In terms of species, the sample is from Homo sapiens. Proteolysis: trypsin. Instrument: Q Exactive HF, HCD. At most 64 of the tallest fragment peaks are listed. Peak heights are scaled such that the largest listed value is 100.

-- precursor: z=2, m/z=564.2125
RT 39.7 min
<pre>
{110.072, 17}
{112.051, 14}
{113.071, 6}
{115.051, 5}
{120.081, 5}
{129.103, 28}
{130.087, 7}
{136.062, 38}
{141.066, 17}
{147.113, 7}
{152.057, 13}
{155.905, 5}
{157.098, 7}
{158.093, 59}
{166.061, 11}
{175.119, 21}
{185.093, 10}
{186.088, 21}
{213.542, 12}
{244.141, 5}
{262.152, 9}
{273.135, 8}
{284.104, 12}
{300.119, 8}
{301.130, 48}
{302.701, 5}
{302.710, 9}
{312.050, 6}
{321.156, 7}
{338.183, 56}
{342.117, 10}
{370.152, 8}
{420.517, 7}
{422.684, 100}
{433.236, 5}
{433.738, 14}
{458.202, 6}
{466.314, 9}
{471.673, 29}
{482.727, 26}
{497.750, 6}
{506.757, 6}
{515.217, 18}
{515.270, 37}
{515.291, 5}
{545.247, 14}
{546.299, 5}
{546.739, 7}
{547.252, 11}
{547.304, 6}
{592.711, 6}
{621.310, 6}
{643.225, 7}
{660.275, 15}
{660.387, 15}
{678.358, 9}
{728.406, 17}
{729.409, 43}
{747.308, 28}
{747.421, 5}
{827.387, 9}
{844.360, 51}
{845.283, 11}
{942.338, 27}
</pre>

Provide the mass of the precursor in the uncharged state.
It comes to 1126.410 Da, via (m/z − 1.00728) × 2.

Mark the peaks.
y1 +R = 175.119, y2 +S(ph) = 342.117, y4 +WD = 643.225, y6 +SD = 845.283, y7 +P = 942.338, y7++ = 471.673, b2 +NA = 186.088, y2-H3PO4 = 244.141, y4-H3PO4 = 545.247, y5-H3PO4 = 660.275, y6-H3PO4 = 747.308, y7-H3PO4 = 844.360, y7-H3PO4++ = 422.684, y8-H3PO4++ = 458.202, a2 = 158.093, int(PSD) = 300.119

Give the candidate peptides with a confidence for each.
NAPSDWDS(ph)R
Certainty: very high, 99%

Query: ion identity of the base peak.
m/z 422.684 represents y7-H3PO4++, namely the last 7 residues (PSDWDSR), charge 2+ after loss of phosphoric acid.

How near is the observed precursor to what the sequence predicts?
A theoretical m/z of 564.2113 puts the error at +2.1 ppm.

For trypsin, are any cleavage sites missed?
No, none.